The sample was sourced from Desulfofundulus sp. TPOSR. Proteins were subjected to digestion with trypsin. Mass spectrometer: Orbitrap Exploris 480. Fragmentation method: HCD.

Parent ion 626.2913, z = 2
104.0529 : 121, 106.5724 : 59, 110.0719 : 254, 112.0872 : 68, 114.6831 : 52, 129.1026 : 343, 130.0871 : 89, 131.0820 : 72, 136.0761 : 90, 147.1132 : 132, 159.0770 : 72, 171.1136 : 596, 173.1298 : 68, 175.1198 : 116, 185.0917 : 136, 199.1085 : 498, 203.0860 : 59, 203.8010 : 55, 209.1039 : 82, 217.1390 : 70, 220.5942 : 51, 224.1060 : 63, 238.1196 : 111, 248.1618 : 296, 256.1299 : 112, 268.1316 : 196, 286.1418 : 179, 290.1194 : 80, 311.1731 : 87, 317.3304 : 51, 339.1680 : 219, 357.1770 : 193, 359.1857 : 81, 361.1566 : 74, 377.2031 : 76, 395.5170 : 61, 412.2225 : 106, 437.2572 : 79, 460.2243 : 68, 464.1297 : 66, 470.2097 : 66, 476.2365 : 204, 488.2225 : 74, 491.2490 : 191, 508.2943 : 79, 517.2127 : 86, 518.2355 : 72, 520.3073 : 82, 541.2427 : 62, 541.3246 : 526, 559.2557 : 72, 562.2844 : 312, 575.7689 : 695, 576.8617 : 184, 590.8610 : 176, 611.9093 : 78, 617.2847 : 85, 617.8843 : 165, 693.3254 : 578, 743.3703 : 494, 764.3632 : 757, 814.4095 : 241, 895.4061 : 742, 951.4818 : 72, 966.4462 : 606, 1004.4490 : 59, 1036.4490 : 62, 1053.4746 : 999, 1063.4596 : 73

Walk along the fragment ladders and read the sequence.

The precursor ion at m/z 626.2913 carries charge 2+, so its neutral mass is 1250.568 Da.

y ions, from the C-terminus, starting at water plus a proton (19.018):
y1 147.1132: +128.0954 = K
y2 248.1618: +101.0486 = T
y3 377.2031: +129.0413 = E
y4 491.2490: +114.0459 = N
y5 562.2844: +71.0354 = A
y6 693.3254: +131.0410 = M
y7 764.3632: +71.0378 = A
y8 895.4061: +131.0429 = M
y9 966.4462: +71.0401 = A
y10 1053.4746: +87.0284 = S
End of the y ladder to MH+: 198.10 = possibly P + T (order not shown)

The b-ion series, read from the N-terminus, with a start of 1.007 (one proton):
b2 199.1085: +198.1012 = possibly P + T (order not shown)
b3 286.1418: +87.0333 = S
b4 357.1770: +71.0352 = A
b5 488.2225: +131.0455 = M
b6 559.2557: +71.0332 = A

Reading, N- to C-terminus: <198.1012>SAMAMANETK (unresolved stretches are given as masses).

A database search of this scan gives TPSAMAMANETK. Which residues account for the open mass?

198.1012: TP, 198.100 by calculation
The peptide's calculated mass is 1250.564 Da.

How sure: 0.99
Identified fragments:
| m/z | ion |
|---|---|
| 104.0529 | imm(M) |
| 129.1026 | y1-H2O |
| 130.0871 | y1-NH3 |
| 131.0820 | int(SA-CO) |
| 147.1132 | y1 |
| 159.0770 | int(SA) |
| 171.1136 | a2 |
| 185.0917 | int(PS) |
| 199.1085 | b2 |
| 203.0860 | int(AM) |
| 238.1196 | int(PSA-H2O) |
| 248.1618 | y2 |
| 256.1299 | int(PSA) |
| 268.1316 | b3-H2O |
| 286.1418 | b3 |
| 290.1194 | int(SAM) |
| 339.1680 | b4-H2O |
| 357.1770 | b4 |
| 361.1566 | int(SAMA) |
| 377.2031 | y3 |
| 460.2243 | a5 |
| 470.2097 | b5-H2O |
| 488.2225 | b5 |
| 491.2490 | y4 |
| 518.2355 | y10-H2O++ |
| 541.2427 | b6-H2O |
| 559.2557 | b6 |
| 562.2844 | y5 |
| 575.7689 | y11++ |
| 617.2847 | precursor-H2O++ |
| 693.3254 | y6 |
| 764.3632 | y7 |
| 895.4061 | y8 |
| 966.4462 | y9 |
| 1036.4490 | y10-NH3 |
| 1053.4746 | y10 |